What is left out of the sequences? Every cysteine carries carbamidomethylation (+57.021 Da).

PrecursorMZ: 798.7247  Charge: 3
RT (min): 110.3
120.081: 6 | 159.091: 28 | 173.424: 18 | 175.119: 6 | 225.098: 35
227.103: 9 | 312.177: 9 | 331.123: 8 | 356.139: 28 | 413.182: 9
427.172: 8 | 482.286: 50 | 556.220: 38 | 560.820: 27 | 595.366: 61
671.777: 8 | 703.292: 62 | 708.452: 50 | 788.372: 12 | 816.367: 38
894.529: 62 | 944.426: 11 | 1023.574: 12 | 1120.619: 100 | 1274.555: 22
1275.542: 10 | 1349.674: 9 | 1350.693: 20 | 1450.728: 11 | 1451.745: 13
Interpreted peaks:
1120.619 y(9)
703.292 b(6)
894.529 y(7)
595.366 y(5)
708.452 y(6)
482.286 y(4)
816.367 b(7)
556.220 b(5)
225.098 b(2)
356.139 b(3)
159.091 immonium W
560.820 y(9)++
1274.555 b(12)
1023.574 y(8)
788.372 a(7)
944.426 b(8)
1450.728 y(13)
413.182 internal PEW
227.103 internal PE
312.177 y(2)
1349.674 y(12)
427.172 b(4)
331.123 internal TGGD
175.119 y(1)
120.081 immonium F
Best hit: SHMAEFLQTGGDPEWLLGLHR (99%)
Modifications: none; Elemental formula: C107H160N30O31S; Share of listed intensity explained: 91%; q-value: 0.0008; Observed mass: 2393.152 Da; Specificity: one end was not made by the enzyme

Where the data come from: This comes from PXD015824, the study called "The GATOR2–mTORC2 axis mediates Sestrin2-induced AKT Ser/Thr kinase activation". The origin of the sample is Homo sapiens. Experimental condition: strain: HepG2; material: cell lysate; extract: anti-Flag pull-down; time: 24 h after adenovirus. Proteins were subjected to digestion with trypsin. Instrument: Orbitrap Fusion (fragmentation by HCD).